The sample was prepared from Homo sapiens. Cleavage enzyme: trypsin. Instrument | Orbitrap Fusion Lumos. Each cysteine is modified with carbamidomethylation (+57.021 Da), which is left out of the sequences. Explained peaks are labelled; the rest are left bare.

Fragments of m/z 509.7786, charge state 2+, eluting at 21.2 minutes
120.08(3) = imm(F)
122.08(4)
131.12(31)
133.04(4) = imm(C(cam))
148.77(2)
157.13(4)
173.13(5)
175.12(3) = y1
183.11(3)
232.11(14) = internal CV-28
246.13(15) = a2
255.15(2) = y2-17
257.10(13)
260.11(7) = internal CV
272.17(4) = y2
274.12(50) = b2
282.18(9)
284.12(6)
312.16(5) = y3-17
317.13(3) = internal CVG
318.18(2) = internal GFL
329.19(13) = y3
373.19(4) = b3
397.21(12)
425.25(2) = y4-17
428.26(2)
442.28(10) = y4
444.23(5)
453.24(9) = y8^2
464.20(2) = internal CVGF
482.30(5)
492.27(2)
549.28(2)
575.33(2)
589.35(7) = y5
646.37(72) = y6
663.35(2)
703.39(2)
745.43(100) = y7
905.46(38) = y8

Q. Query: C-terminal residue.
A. Arginine (R).

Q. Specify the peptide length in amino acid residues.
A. Peptide length = 9 residues.

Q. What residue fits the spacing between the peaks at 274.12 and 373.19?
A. gap=99.07; residue=valine (V); residue mass=99.07

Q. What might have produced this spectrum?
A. ICVGFLGPR
Confidence: 99%

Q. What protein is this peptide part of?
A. Sperm-associated antigen 11A (SPAG11A, Q6PDA7), residues 86 to 94.

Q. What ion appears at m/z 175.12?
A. m/z 175.12 = y1; the last residue (R), charge 1+.

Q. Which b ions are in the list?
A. b2 and b3.

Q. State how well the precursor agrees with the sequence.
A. The calculated value is m/z 509.7788, and the resulting error is -0.3 ppm.